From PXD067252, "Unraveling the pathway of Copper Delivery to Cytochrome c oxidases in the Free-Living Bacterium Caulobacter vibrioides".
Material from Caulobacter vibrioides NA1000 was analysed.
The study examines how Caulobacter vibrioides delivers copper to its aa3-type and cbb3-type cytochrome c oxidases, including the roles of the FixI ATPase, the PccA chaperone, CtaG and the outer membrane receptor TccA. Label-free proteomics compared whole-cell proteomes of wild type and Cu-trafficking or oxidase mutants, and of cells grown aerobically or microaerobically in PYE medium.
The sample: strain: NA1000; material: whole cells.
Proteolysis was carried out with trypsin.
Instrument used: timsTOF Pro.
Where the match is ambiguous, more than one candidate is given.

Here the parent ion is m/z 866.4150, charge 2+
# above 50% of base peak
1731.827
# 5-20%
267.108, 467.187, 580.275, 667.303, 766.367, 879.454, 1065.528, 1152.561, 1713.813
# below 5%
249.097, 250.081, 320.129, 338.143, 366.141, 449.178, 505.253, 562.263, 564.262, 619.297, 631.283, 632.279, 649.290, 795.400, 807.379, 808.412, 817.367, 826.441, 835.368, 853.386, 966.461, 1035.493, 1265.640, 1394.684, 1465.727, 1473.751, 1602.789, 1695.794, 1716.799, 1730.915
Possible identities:
- EHAELSWIFNC(+57.02)VAR | 99%
PTMs: carbamidomethylation on C11
Formula: C77H114N22O22S
Explained intensity: 80%
Bond coverage: 10 of 13
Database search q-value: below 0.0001
From protein: Tryptophan--tRNA ligase (trpS, Q9AC05)
Residues: 96-109
Species: Caulobacter vibrioides
Precursor neutral mass: 1730.815 Da
Assigned peaks:
b2-H2O	249.097
b2	267.108
b3	338.143
b4-H2O	449.178
b4	467.187
y4	505.253
b5-H2O	562.263
b5	580.275
y5	619.297
b6-H2O	649.290
b6	667.303
y6	766.367
b7-H2O	835.368
b7	853.386
y7	879.454
b8	966.461
y8	1065.528
y9	1152.561
y10	1265.640
y11	1394.684
y12	1465.727
y13	1602.789
prec	1731.827